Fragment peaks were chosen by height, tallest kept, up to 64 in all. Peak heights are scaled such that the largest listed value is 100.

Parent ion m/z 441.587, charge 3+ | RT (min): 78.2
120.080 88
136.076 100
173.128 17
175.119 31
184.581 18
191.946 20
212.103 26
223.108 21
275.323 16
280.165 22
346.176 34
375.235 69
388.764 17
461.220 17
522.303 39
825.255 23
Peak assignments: 175.12 = y1 +R, 375.24 = y3 +SL, 522.30 = y4 +F, 346.18 = b3-H2O, 173.13 = a2, 212.10 = internal-PN, 120.08 = immonium F, 136.08 = immonium Y
Peptide candidates:
1) ISYIPNLFSLR (tentative, 45%)
2) ISYIPNLFSIR (tentative, 45%)
The sequence fits with Ile and with Leu.
Precursor neutral mass: 1321.739 Da

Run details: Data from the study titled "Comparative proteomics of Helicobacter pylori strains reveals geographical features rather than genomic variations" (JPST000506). Recorded for this sample: organism: Helicobacter pylori. Peptides were produced with trypsin as the protease.